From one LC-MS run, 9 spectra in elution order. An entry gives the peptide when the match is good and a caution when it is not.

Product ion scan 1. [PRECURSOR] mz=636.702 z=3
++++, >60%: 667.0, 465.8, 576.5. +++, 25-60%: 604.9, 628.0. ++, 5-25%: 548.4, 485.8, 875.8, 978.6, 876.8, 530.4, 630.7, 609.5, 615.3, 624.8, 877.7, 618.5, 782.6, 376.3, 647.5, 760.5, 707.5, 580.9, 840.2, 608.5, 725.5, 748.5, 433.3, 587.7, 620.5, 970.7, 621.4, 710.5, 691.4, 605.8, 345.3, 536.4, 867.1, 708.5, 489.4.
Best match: (tmt)-DK(tmt)LDETGN(deam)SLK(tmt) (0.99)
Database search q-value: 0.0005
Organism: Homo sapiens
Observed mass: 1907.084 Da
Order not fixed by the main ion series: K2-D4
Peaks accounted for: 667.0 = b8 2+, 465.8 = b4 2+, 576.5 = y3, 978.6 = y7, 530.4 = b5 2+, 630.7 = p-H2O 3+, 609.5 = b7 2+, 782.6 = y10 2+, 376.3 = y1, 580.9 = b6 2+, 748.5 = y5, 710.5 = b9 2+, 691.4 = y4, 345.3 = b1, 489.4 = y2

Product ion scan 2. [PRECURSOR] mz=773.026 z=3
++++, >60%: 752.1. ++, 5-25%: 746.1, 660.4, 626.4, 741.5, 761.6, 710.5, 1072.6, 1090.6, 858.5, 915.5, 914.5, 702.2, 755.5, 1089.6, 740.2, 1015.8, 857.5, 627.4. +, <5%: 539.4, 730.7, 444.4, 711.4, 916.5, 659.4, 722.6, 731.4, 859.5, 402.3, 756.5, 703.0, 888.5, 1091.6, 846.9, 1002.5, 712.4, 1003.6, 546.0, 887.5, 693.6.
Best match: (tmt)-TFTMM(ox)GPSESDNFSHNLR with an M+1 precursor (0.75); else (tmt)-TFTM(ox)MGPSESDNFSHNLR with an M+1 precursor (0.25)
Organism: Homo sapiens
Observed mass: 2316.056 Da (M+1 peak)
Peaks accounted for (top candidate): 626.4 = y5, 710.5 = b4, 1072.6 = y9-NH3, 914.5 = b6, 755.5 = y6-H2O, 1089.6 = y9, 857.5 = b5, 539.4 = y4, 402.3 = y3, 1002.5 = y8, 887.5 = y7

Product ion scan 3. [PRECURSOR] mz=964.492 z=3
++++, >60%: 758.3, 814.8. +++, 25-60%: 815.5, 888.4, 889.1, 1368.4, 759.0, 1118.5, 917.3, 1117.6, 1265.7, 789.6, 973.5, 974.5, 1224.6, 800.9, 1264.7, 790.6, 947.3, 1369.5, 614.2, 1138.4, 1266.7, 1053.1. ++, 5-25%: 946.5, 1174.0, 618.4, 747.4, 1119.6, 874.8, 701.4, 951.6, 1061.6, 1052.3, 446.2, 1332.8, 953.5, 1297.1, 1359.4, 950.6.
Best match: (tmt)-AMK(tmt)PPGGESSNLFGSPEEATPSSR (0.90)
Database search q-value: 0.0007
Organism: Homo sapiens
Observed mass: 2890.454 Da
Order not fixed by the main ion series: A1-K3, P4-E8, S9-N11, G14-S15, P16-E17, A19-T20, P21-S23
Peaks accounted for: 758.3 = b11 2+, 814.8 = b12 2+, 888.4 = b13 2+, 1117.6 = y11, 789.6 = b3, 973.5 = y9, 1264.7 = y12, 614.2 = b8 2+, 618.4 = y6, 747.4 = y7, 1052.3 = y21 2+, 446.2 = y4, 1359.4 = b23 2+

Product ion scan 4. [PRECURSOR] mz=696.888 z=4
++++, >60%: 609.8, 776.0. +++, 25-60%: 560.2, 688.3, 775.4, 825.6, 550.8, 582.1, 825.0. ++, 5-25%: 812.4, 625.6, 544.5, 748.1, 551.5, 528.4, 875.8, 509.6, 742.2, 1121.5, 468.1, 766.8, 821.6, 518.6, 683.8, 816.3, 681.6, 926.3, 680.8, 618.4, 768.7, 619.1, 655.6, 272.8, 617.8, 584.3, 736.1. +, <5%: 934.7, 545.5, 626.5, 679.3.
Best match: (tmt)-NALPPVLTTVN(deam)GQSPPEHSAPAK(tmt) (0.85); else (tmt)-NALPPVLTTVNGQ(deam)SPPEHSAPAK(tmt) (0.05)
Organism: Homo sapiens
Observed mass: 2783.523 Da
Order not fixed by the main ion series: N1-L3, P4-V6, N11-Q13, P15-A20, P21-K23
Peaks accounted for (top candidate): 775.4 = y13 2+, 582.1 = y9 2+, 825.0 = y14 2+, 812.4 = b14 2+, 625.6 = b4 or y10 2+, 544.5 = y3, 528.4 = b3, 875.8 = y15 2+, 1121.5 = b20 2+, 468.1 = b7 2+, 821.6 = b6, 518.6 = b8 2+, 926.3 = y16 2+, 768.7 = b13 2+, 655.6 = y17 3+, 272.8 = y3 2+, 617.8 = y16 3+, 584.3 = y15 3+, 934.7 = b7, 545.5 = y3 iso1

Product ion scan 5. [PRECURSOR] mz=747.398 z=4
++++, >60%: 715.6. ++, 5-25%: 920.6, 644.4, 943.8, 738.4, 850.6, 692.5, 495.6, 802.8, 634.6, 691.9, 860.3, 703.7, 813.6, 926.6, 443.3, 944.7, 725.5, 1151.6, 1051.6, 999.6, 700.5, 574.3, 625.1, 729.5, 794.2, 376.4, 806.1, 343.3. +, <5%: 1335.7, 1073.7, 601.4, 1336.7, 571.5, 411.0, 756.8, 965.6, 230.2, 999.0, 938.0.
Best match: (tmt)-LLDRFDYDDEPEAVEESK(tmt)K(tmt) with an M+1 precursor (0.99)
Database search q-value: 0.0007
Organism: Homo sapiens
Observed mass: 2985.563 Da (M+1 peak)
Order not fixed by the main ion series: L2-D3, R4-D6, Y7-D8, P11-E12, A13-E16, S17-K18
Peaks accounted for: 715.6 = y2-H2O, 738.4 = y9 2+, 495.6 = b6 2+, 802.8 = y10 2+, 634.6 = b8 2+, 691.9 = b9 2+, 860.3 = y11 2+, 625.1 = y7 2+, 376.4 = y1, 806.1 = y16 3+, 343.3 = b1, 571.5 = b3, 411.0 = y3 2+, 756.8 = b10 2+, 999.0 = y13 2+

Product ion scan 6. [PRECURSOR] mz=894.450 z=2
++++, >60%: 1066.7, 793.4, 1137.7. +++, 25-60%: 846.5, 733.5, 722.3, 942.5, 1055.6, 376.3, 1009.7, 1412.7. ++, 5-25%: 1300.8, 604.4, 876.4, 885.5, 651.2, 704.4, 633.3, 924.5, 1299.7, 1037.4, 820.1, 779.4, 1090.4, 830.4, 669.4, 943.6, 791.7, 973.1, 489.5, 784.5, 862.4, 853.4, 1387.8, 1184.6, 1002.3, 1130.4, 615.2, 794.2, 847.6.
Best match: SDPTSYAGYIEDLK(tmt) (0.99)
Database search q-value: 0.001
Organism: Homo sapiens
Observed mass: 1786.885 Da
Order not fixed by the main ion series: S1-D2, P3-T4
Peaks accounted for: 1066.7 = y7, 793.4 = y12 2+, 1137.7 = y8, 846.5 = y5, 733.5 = y4, 722.3 = b7, 942.5 = b9, 1055.6 = b10, 376.3 = y1, 1009.7 = y6, 1412.7 = b13, 1300.8 = y9, 604.4 = y3, 885.5 = p-H2O 2+, 651.2 = b6 or y9 2+, 704.4 = b7-H2O, 633.3 = b6-H2O, 924.5 = b9-H2O, 1299.7 = b12, 1037.4 = b10-H2O, 779.4 = b8, 943.6 = b9 iso1, 489.5 = y2, 784.5 = y12-H2O 2+, 1387.8 = y10, 1184.6 = b11, 847.6 = y5 iso1

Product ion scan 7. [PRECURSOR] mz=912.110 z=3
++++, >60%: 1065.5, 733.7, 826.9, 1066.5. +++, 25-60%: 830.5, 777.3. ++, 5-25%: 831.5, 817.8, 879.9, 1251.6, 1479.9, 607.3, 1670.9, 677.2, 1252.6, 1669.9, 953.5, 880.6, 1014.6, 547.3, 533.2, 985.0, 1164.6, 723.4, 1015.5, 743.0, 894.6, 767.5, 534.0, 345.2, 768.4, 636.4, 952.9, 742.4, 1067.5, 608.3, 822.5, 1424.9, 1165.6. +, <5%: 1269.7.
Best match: (tmt)-SMVSPVPSPTGTISVPNSC(cam)PAS(ph)PR (0.85)
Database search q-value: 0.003
Organism: Homo sapiens
Observed mass: 2733.308 Da
Order not fixed by the main ion series: S1-V3, S4-V6, P7-S8, P9-G11, T12-I13, P16-S18, P20-R24
Peaks accounted for: 1065.5 = y9, 733.7 = y13 2+ or b13-H2O 2+, 826.9 = b15-H2O 2+, 1066.5 = y9 iso1, 830.5 = b6, 777.3 = b14-H2O 2+, 831.5 = b6 iso1, 879.9 = p-H3PO4 3+, 1251.6 = y11, 607.3 = y5, 677.2 = b12-H2O 2+, 1252.6 = y11 iso1, 1669.9 = b15, 1014.6 = b8, 547.3 = b3, 533.2 = y9 2+, 985.0 = b18 2+, 1164.6 = y10, 1015.5 = b8 iso1, 767.5 = y6, 534.0 = y10-H3PO4 2+, 952.9 = y18 2+, 742.4 = b13 2+, 608.3 = y5 iso1, 1165.6 = y10 iso1, 1269.7 = b11

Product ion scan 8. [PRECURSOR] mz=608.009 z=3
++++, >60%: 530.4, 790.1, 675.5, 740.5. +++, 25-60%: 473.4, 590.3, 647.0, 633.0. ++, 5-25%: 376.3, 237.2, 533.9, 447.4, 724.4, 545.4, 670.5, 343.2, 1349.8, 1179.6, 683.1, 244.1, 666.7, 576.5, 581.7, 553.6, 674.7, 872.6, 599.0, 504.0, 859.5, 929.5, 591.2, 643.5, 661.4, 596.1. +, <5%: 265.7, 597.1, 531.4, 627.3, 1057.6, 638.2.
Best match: NEVDMQVLHLLGPK(tmt) (0.99)
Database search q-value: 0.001
Organism: Homo sapiens
Observed mass: 1821.005 Da
Order not fixed by the main ion series: N1-E2, M5-Q6
Peaks accounted for: 530.4 = y3, 790.1 = y12 2+, 675.5 = b12 2+, 740.5 = y11 2+, 473.4 = y2, 590.3 = b10 2+, 647.0 = b11 2+, 376.3 = y1, 237.2 = y2 2+, 533.9 = b9 2+, 447.4 = y6 2+, 343.2 = b3, 1349.8 = b12, 1179.6 = b10, 683.1 = y10 2+, 244.1 = b2, 666.7 = b12-H2O 2+ or b12-NH3 2+, 581.7 = b10-H2O 2+ or b10-NH3 2+, 553.6 = y8 2+, 504.0 = y7 2+, 929.5 = b8, 643.5 = y4, 265.7 = y3 2+, 531.4 = y3 iso1

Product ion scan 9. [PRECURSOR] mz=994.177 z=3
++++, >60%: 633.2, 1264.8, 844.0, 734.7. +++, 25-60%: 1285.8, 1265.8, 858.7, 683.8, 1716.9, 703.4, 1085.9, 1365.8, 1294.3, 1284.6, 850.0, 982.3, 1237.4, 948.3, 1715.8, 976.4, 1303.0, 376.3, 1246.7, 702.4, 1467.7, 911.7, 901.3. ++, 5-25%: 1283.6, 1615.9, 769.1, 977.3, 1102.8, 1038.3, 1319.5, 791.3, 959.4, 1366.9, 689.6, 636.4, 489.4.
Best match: (tmt)-LPSSSGNSSSGNYFTPQQTSSFLK(tmt) with an M+1 precursor (0.85)
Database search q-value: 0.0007
Organism: Homo sapiens
Observed mass: 2979.509 Da (M+1 peak)
Order not fixed by the main ion series: P2-S8, S9-Y13, P16-Q18
Peaks accounted for: 633.2 = y9 2+, 1264.8 = y9, 734.7 = b13 2+, 1265.8 = y9 iso1, 858.7 = b15 2+, 1085.9 = b19 2+, 1365.8 = y10, 1237.4 = b22-H2O 2+, 1715.8 = b15, 1303.0 = b23 2+, 376.3 = y1, 1467.7 = b13, 911.7 = y6, 1102.8 = y18-H2O 2+, 1319.5 = y23 2+, 959.4 = b8, 1366.9 = y10 iso1, 636.4 = y3, 489.4 = y2

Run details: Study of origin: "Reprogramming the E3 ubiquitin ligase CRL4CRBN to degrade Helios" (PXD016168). Taxon: Homo sapiens. Conditions of this sample: run type: fraction series; strain: Jurkat; material: cells; health: T-cell acute lymphoblastic leukemia cell line; time: 4 hours; tmt channels: vehicle (DMSO) x3, ALV1 1 µM, ALV2 1 µM; fraction: 13. The sample was digested using trypsin. Mass spectrometer Orbitrap Fusion Lumos, fragmentation CID. Fragment masses are of low resolution, good to about 0.5 m/z.